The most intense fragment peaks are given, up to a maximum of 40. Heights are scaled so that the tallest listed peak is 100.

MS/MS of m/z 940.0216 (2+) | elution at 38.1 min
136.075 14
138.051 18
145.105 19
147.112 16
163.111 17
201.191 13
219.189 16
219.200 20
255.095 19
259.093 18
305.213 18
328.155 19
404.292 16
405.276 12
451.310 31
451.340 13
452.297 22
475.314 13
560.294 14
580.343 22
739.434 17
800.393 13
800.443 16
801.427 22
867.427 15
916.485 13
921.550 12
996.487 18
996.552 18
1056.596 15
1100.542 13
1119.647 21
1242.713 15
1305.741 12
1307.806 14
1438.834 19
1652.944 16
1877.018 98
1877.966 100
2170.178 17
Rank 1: [iTRAQ8plex]-QFTWVFEDAK[iTRAQ8plex] [possible, 60%]; other [possible, 40%]
Annotation:
ion	m/z
intact tag	305.213
a1	405.276
y1	451.310
b2	580.343

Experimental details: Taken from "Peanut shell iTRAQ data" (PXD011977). Species: Arachis hypogaea. Proteins were digested with trypsin. These spectra were measured on TripleTOF 5600.